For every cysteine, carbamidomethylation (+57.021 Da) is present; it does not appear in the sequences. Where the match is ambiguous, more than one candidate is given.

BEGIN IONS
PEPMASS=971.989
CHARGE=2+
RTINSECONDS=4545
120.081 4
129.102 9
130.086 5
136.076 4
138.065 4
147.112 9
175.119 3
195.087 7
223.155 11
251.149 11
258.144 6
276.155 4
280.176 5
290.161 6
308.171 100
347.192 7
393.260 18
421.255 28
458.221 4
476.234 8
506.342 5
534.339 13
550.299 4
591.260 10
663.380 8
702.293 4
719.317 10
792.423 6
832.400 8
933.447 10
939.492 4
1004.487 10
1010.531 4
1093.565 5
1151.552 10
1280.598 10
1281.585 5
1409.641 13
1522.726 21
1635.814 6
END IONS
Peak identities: 120.081 is Imm-F; 129.102 is y1-H2O; 130.086 is y1-NH3; 147.112 is y1; 195.087 is GH internal; 223.155 is HI-CO internal; 251.149 is HI internal; 258.144 is y2-H2O; 276.155 is y2; 280.176 is a3; 290.161 is b3-H2O; 308.171 is b3; 347.192 is y3; 393.260 is a4; 421.255 is b4; 458.221 is y4-H2O; 476.234 is y4; 506.342 is a5; 534.339 is b5; 591.260 is y5; 663.380 is b6; 702.293 is y6-NH3; 719.317 is y6; 792.423 is b7; 832.400 is y7; 933.447 is y8; 939.492 is b8; 1004.487 is y9; 1010.531 is b9; 1093.565 is b10-H2O; 1151.552 is y10; 1280.598 is y11; 1409.641 is y12; 1522.726 is y13; 1635.814 is y14
Peptide: LGHILEEFATLQDEAEK
Confidence in the match: 99%
PTMs: none; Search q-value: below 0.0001; Protein: N-alpha-acetyltransferase 35, NatC auxiliary subunit (Naa35, Q6PHQ8); Stretches of unproven order: L1-H3

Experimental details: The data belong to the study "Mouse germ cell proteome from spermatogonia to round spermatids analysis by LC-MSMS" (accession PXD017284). Species: Mus musculus. Recorded for this sample: material: male germ cells; fraction: fraction 1. The digestion used trypsin. Instrument: Q Exactive HF; fragmentation: HCD.